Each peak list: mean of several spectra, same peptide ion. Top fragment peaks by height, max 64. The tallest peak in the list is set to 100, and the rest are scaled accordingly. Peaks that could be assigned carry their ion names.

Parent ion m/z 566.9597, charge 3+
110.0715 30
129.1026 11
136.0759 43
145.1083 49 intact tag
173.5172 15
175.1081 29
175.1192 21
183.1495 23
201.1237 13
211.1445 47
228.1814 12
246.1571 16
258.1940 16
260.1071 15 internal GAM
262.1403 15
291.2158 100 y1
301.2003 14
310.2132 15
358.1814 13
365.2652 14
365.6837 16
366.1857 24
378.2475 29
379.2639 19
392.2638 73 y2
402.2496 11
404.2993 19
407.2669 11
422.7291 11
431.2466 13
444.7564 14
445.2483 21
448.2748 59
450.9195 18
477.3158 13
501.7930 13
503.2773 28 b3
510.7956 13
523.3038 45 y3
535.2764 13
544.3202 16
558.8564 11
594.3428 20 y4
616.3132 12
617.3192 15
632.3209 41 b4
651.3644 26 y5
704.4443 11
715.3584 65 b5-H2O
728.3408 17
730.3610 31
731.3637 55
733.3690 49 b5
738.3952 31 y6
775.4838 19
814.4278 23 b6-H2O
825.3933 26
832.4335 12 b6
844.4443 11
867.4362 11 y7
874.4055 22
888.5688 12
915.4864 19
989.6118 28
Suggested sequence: [iTRAQ4plex]-VC[Carbamidomethyl]VETVESGAMTK[iTRAQ4plex], 99%
Elemental formula: C65[13C]6H123N17[15N]2O24S2
Matched intensity: 38%

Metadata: Species sampled: Plasmodium falciparum. Spectra were acquired by HCD fragmentation.